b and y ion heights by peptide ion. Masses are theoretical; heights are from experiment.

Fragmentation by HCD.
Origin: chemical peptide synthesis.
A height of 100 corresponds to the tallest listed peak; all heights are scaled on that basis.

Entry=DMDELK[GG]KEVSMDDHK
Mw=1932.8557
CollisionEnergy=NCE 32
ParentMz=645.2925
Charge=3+
# Peak m/z  Relative intensity  ion
147.1128  25  y1
247.0747  39  b2
284.1717  56  y2
362.1017  31  b3
399.1987  16  y3
491.1442  12  b4
514.2256  12  y4
544.7557  5  y9 2+
601.7897  10  b9 2+
665.8246  28  y10 2+
722.3666  25  y11 2+
732.2981  100  y6
786.8879  24  y12 2+
831.3665  42  y7
844.4014  87  y13 2+
960.4091  19  y8
1103.5038  9  b8
1202.5721  18  b9
//

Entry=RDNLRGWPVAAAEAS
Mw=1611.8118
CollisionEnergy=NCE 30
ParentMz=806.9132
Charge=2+
# Peak m/z  Relative intensity  ion
272.1353  33  b2
583.3149  17  b10 2+
654.3520  17  b12 2+
718.8733  100  b13 2+
754.3918  50  b14 2+
1341.6909  17  y13
//

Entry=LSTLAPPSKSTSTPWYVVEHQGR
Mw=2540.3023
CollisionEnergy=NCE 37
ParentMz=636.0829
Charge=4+
# Peak m/z  Relative intensity  ion
175.1190  9  y1
201.1234  24  b2
232.1404  11  y2
249.1326  10  y4 2+
302.1711  15  b3
313.6539  5  y5 2+
360.1990  20  y3
363.1881  10  y6 2+
412.7223  11  y7 2+
415.2551  2  b4
424.2158  9  y10 3+
494.2540  16  y8 2+
497.2579  57  y4
587.2936  7  y9 2+
592.3005  3  y15 3+
626.3005  62  y5
635.8200  27  y10 2+
653.6622  4  y17 3+
686.0131  21  y18 3+
686.3439  30  y11 2+
725.3689  100  y6
729.8599  2  y12 2+
747.3868  2  y20 3+
823.8997  4  y14 2+
824.4373  96  y7
887.9472  2  y15 2+
931.4632  5  y16 2+
979.9896  12  y17 2+
987.5007  70  y8
1028.5160  22  y18 2+
1173.5800  17  y9
1270.6327  28  y10
1371.6804  3  y11
1646.7921  2  y14
//

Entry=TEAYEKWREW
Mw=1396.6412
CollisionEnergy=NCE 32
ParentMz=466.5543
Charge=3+
# Peak m/z  Relative intensity  ion
205.0972  11  y1
231.0975  34  b2
302.1347  6  b3
334.1397  2  y2
402.7112  20  y5 2+
467.2325  16  y6 2+
490.2408  38  y3
548.7642  45  y7 2+
584.2827  90  y8 2+
648.8040  39  y9 2+
676.3202  100  y4
804.4152  61  y5
933.4577  60  y6
1096.5210  10  y7
//

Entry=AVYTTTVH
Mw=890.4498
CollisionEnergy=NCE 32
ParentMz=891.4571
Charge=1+
# Peak m/z  Relative intensity  ion
156.0768  100  y1
171.1128  8  b2
255.1452  51  y2
334.1761  28  b3
356.1928  33  y3
435.2238  34  b4
457.2405  22  y4
536.2715  5  b5
558.2882  26  y5
637.3192  10  b6
721.3515  18  y6
//

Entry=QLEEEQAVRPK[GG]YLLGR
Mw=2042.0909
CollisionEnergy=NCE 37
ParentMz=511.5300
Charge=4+
# Peak m/z  Relative intensity  ion
175.1190  18  y1
232.1404  19  y2
242.1499  8  b2
345.2245  50  y3
371.1925  7  b3
458.3085  29  y4
480.7849  11  y7 2+
500.2351  7  b4
558.8354  27  y8 2+
590.8015  1  b10 2+
608.3697  64  y9 2+
621.3719  15  y5
629.2777  6  b5
643.8882  100  y10 2+
707.9175  24  y11 2+
757.3363  1  b6
772.4388  12  y12 2+
836.9601  4  y13 2+
863.5098  2  y6
901.4814  1  y14 2+
960.5625  17  y7
//